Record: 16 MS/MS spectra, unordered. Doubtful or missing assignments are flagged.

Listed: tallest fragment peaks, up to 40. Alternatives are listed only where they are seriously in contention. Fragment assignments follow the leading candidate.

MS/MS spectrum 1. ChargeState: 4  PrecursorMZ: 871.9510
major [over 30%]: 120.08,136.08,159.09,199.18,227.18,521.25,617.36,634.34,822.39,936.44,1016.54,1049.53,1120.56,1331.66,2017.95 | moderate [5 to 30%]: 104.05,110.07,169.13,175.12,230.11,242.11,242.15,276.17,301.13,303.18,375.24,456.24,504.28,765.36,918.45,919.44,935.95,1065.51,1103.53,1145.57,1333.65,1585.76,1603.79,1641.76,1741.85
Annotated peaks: 175.12 = y1, 303.18 = y3, 521.25 = y5, 634.34 = y6, 765.36 = y7, 822.39 = y8, 936.44 = y9, 1049.53 = y10, 1120.56 = y11, 227.18 = b2, 456.24 = b4, 1603.79 = b13, 1103.53 = y11-NH3, 1585.76 = b13-H2O, 199.18 = a2, 104.05 = Imm-M, 136.08 = Imm-Y
Putative peptide: LINDLENYELRETILYTGTIALNGMLSMGAR (good, 90%)

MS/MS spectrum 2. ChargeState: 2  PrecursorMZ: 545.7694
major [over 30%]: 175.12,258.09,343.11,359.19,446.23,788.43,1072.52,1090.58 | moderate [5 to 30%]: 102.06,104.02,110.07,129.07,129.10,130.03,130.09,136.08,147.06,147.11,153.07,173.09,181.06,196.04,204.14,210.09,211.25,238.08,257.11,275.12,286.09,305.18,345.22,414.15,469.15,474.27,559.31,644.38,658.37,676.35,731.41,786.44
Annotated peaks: 175.12 = y1, 345.22 = y3, 474.27 = y4, 644.38 = y6, 731.41 = y7, 788.43 = y8, 286.09 = b2-NH3, 343.11 = b3-NH3, 275.12 = a2, 102.06 = Imm-E
Putative peptide: QC[+71.0371]GSGLEAVR (good, 90%)

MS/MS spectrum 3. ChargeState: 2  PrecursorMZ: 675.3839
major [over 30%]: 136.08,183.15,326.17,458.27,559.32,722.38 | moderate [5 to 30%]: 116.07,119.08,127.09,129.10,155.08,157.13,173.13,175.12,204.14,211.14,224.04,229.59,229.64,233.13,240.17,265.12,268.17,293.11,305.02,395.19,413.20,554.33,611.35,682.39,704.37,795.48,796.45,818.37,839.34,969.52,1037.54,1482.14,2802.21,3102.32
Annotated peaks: 204.14 = y2, 554.33 = y6, 611.35 = y7, 682.39 = y8, 795.48 = y9, 969.52 = y10, 155.08 = b2, 268.17 = b3, 796.45 = b8, 129.10 = y1-H2O, 127.09 = a2, 240.17 = a3
Putative peptide: GPILC[+71.0371]LAGPPGVGK (good, 90%)

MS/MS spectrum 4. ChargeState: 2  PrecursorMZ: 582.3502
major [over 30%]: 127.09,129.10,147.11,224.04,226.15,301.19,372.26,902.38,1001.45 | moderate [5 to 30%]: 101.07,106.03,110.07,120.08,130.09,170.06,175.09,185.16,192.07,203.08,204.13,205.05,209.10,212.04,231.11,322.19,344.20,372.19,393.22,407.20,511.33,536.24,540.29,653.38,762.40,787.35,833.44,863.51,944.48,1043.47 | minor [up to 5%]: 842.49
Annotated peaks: 147.11 = y1, 204.13 = y2, 301.19 = y3, 511.33 = y5, 322.19 = b3, 393.22 = b4, 540.29 = b5, 653.38 = b6, 863.51 = b8, 129.10 = y1-H2O, 130.09 = y1-NH3, 110.07 = Imm-H, 120.08 = Imm-F
Putative peptide: IAHAFLPIPGK (firm, 99%)

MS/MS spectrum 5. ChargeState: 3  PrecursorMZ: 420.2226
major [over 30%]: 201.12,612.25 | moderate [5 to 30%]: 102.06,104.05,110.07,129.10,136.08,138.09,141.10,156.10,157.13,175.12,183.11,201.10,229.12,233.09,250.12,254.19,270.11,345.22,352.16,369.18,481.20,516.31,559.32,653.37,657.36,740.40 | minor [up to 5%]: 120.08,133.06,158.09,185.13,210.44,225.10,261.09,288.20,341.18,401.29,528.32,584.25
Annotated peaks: 175.12 = y1, 288.20 = y2, 401.29 = y3, 516.31 = y4, 653.37 = y5, 740.40 = y6, 158.09 = y1-NH3, 261.09 = b2-NH3, 250.12 = a2, 110.07 = Imm-H, 136.08 = Imm-Y
Putative peptide: NYQISHDILR (firm, 99%)

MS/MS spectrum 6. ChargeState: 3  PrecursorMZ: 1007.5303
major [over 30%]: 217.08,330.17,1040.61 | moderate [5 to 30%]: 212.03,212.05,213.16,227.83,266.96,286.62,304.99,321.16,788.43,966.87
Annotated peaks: 217.08 = b2, 330.17 = b3
Putative peptide: ESLEGKFFGLYDNGYILFNQALILQK (tentative, 60%)

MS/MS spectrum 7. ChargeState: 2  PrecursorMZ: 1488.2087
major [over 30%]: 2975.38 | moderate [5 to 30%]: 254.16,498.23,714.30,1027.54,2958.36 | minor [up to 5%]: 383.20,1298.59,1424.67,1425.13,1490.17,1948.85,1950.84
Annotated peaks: 1027.54 = y9, 254.16 = b2, 383.20 = b3, 498.23 = b4, 714.30 = b6, 1948.85 = b16
Putative peptide: RPEDTDMVIFRENTEDIYAGIEYAK (tentative, 60%)

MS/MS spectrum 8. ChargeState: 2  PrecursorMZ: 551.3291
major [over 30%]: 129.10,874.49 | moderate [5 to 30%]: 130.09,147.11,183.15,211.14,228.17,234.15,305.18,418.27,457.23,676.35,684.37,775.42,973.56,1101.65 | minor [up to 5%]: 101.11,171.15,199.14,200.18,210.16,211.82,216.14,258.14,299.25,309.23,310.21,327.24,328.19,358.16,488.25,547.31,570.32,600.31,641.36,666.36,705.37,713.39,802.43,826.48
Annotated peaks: 147.11 = y1, 234.15 = y2, 305.18 = y3, 418.27 = y4, 547.31 = y5, 676.35 = y6, 775.42 = y7, 874.49 = y8, 973.56 = y9, 228.17 = b2, 327.24 = b3, 129.10 = y1-H2O, 130.09 = y1-NH3, 216.14 = y2-H2O, 210.16 = b2-H2O, 211.14 = b2-NH3, 309.23 = b3-H2O, 310.21 = b3-NH3, 101.11 = a1, 200.18 = a2, 299.25 = a3, 1101.65 = precursor, 171.15 = VV-CO internal, 199.14 = VV internal, 328.19 = VVE internal, 358.16 = VEE internal, 457.23 = VVEE internal
Putative peptide: KVVVEEIASK (firm, 99%)

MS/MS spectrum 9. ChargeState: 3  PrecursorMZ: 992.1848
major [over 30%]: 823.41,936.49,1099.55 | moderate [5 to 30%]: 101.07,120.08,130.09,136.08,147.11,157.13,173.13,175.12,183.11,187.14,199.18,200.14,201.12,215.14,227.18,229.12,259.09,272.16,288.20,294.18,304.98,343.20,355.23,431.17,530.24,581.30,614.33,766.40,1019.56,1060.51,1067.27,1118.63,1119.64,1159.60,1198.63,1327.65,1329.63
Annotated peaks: 147.11 = y1, 294.18 = y2, 581.30 = y4, 766.40 = y6, 823.41 = y7, 936.49 = y8, 1099.55 = y9, 1198.63 = y10, 1327.65 = y11, 227.18 = b2, 355.23 = b4, 1019.56 = b11, 1118.63 = b12, 130.09 = y1-NH3, 199.18 = a2, 173.13 = VT-CO internal, 183.11 = VT-H2O internal, 201.12 = VT internal, 229.12 = EV internal, 259.09 = EE internal, 272.16 = VTA internal, 101.07 = Imm-Q, 120.08 = Imm-F, 136.08 = Imm-Y
Putative peptide: IIGAIGHSAAQVTAEEVEVYLGGQC[+71.0371]LFK (good, 90%)

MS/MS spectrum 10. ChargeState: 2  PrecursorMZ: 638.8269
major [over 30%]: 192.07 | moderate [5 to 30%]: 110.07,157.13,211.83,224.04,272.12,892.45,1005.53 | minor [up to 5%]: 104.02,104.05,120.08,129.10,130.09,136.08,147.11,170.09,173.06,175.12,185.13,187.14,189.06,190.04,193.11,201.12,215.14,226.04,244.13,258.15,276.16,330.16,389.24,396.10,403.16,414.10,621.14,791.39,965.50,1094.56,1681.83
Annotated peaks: 147.11 = y1, 276.16 = y2, 389.24 = y3, 892.45 = y7, 1005.53 = y8, 173.06 = b2, 272.12 = b3, 129.10 = y1-H2O, 130.09 = y1-NH3, 258.15 = y2-H2O, 244.13 = a3
Putative peptide: DGVLTC[+71.0371]EVLEK (good, 90%)

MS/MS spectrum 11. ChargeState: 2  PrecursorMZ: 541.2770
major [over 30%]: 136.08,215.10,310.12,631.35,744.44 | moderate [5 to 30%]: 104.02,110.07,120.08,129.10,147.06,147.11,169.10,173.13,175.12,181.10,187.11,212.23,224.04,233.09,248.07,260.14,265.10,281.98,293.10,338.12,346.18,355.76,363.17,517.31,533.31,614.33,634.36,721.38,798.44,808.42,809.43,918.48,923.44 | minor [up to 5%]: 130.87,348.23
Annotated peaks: 175.12 = y1, 517.31 = y5, 631.35 = y6, 744.44 = y7, 918.48 = y8, 338.12 = b2, 614.33 = y6-NH3, 310.12 = a2, 136.08 = Imm-Y
Putative peptide: YC[+71.0371]INSAALR (good, 90%)

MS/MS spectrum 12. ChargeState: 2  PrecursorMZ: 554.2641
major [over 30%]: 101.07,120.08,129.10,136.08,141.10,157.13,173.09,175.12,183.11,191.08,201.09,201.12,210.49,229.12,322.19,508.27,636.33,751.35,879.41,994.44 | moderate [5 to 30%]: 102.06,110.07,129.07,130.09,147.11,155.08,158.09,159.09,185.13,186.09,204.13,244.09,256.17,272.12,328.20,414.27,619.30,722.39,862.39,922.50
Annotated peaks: 175.12 = y1, 322.19 = y2, 508.27 = y3, 636.33 = y4, 751.35 = y5, 879.41 = y6, 994.44 = y7, 229.12 = b2, 158.09 = y1-NH3, 619.30 = y4-NH3, 862.39 = y6-NH3, 201.12 = a2, 244.09 = DQ internal, 101.07 = Imm-Q, 120.08 = Imm-F, 159.09 = Imm-W
Putative peptide: LDQDQWFR (firm, 99%)

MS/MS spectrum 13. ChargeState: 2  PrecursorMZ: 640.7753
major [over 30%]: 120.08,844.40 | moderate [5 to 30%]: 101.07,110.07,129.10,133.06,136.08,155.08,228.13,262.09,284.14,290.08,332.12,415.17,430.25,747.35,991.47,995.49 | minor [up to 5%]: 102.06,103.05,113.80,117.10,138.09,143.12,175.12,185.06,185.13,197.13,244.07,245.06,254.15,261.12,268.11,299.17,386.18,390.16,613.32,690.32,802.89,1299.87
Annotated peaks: 430.25 = y3, 690.32 = y5, 747.35 = y6, 844.40 = y7, 991.47 = y8, 290.08 = b2, 129.10 = y1-H2O, 262.09 = a2, 155.08 = PG internal, 284.14 = PW internal, 415.17 = PGME internal, 102.06 = Imm-E, 120.08 = Imm-F
Putative peptide: DC[+71.0371]FPGMEPWK (good, 90%)

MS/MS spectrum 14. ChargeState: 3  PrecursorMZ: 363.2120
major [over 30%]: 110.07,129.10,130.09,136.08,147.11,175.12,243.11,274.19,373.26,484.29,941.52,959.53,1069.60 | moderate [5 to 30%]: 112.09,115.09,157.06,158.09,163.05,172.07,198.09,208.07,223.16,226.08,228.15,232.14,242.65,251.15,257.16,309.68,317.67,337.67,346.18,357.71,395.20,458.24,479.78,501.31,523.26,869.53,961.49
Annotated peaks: 147.11 = y1, 228.15 = b2, 458.24 = b4, 941.52 = b8, 129.10 = y1-H2O, 130.09 = y1-NH3, 257.16 = y4-H2O²⁺, 357.71 = y6-NH3²⁺, 484.29 = VRID internal, 112.09 = Imm-R-NH3
Putative peptide: RAETVRIDK (good, 90%)

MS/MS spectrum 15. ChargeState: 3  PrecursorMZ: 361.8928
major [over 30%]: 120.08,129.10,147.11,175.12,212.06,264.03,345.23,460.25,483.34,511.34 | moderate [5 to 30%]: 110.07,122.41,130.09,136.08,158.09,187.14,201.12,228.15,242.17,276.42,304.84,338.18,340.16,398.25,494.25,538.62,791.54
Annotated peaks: 175.12 = y1, 345.23 = y3, 460.25 = y4, 398.25 = b4, 511.34 = b5, 158.09 = y1-NH3, 483.34 = a5
Putative peptide: IRGAIIDGLR (firm, 99%)

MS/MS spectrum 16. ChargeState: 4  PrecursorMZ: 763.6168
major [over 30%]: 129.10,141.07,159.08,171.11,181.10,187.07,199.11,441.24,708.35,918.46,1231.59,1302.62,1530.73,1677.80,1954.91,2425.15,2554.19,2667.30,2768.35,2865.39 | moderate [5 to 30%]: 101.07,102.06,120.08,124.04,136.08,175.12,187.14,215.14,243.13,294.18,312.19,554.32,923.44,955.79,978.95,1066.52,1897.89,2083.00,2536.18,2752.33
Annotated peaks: 175.12 = y1, 918.46 = y7, 1231.59 = y10, 1302.62 = y11, 708.35 = y12²⁺, 1530.73 = y13, 1677.80 = y14, 1897.89 = y16, 1954.91 = y17, 2083.00 = y18, 2425.15 = y21, 2554.19 = y22, 2667.30 = y23, 2768.35 = y24, 923.44 = y24³⁺, 2865.39 = y25, 955.79 = y25³⁺, 187.07 = b2, 2536.18 = y22-H2O, 159.08 = a2, 171.11 = LG internal, 181.10 = PT-H2O internal, 187.14 = TL-CO internal, 199.11 = PT internal, 215.14 = TL internal, 243.13 = LE internal, 294.18 = PTL-H2O internal, 312.19 = PTL internal, 441.24 = EPTL internal, 554.32 = PTLEL internal, 102.06 = Imm-E, 120.08 = Imm-F, 136.08 = Imm-Y
Putative peptide: GEPTLELNDKGGYFDLAPTDLGENC[+71.0371]RR (good, 90%)

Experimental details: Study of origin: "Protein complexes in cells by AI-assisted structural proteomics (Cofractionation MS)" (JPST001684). Organism of origin: Bacillus subtilis subsp. subtilis str. 168. Protease for the digest: trypsin. Recorded on Q Exactive.